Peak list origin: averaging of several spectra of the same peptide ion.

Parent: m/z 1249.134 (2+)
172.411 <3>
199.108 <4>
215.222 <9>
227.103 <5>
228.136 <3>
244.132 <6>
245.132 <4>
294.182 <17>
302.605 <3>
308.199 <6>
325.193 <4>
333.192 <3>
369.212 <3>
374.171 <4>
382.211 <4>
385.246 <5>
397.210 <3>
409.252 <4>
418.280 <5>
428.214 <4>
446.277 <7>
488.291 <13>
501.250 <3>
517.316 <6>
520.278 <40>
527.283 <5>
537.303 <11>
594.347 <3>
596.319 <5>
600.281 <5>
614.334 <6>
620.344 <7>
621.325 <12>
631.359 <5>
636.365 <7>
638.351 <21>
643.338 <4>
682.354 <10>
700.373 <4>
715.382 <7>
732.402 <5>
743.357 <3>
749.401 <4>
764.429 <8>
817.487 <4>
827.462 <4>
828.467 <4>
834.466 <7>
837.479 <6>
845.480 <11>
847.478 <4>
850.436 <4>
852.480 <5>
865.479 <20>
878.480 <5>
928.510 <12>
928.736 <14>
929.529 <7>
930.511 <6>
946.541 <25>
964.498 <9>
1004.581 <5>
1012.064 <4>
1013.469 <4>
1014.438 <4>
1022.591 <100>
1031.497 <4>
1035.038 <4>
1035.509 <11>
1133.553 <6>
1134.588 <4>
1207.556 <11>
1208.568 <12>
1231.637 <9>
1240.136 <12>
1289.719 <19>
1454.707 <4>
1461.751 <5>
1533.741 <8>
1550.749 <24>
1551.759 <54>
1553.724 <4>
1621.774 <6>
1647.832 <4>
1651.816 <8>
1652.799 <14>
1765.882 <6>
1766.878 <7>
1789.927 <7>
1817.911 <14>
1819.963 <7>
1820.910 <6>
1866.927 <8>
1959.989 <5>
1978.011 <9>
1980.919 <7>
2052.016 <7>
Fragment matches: y2 +FK = 294.182, y4 +PE = 520.278, y5 +T = 621.325, y6 +Q = 749.401, y7 +T = 850.436, y11 = 1208.568, y13 +FV = 1454.707, y14 +P = 1551.759, y15 +T = 1652.799, y16 +L = 1765.882, y17 +T = 1866.927, y18 +N = 1980.919, y19 +A = 2052.016, b3 +KGF = 333.192, b4 +I = 446.277, b5 +A = 517.316, b6 +N = 631.359, b7 +T = 732.402, b8 +L = 845.480, b9 +T = 946.541, b12 +PFV = 1289.719, b14 +GD = 1461.751, b16 +AN(deam) = 1647.832, b19 +TQT = 1978.011, y10-H2O = 1133.553, y14-H2O = 1533.741, b6-NH3 = 614.334, b7-NH3 = 715.382, b8-H2O = 827.462, b8-NH3 = 828.467, b9-H2O = 928.510, b9-NH3 = 929.529, b12-H2O++ = 636.365, b19-H2O = 1959.989, a4 = 418.280, a8 = 817.487, precursor-H2O++ = 1240.136, int. TP = 199.108, int. PE = 227.103, int. PF = 245.132, int. PEF = 374.171, int. TQTP = 428.214, y16 13C = 1766.878
Best candidate: KGFIANTLTPFVGDAN(deam)TQTPEFK
Match confidence: secure
Mods: deamidation on N16
Molecular formula: C114H173N27O36
Calculated mass: 2496.2537 Da
Intensity explained: 46%
Species: Escherichia coli
Stretches of unproven order: K1-F3, F11-V12, G13-D14, A15-N16, P20-E21, F22-K23

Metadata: The origin of the sample is Escherichia coli. Frag. method: HCD.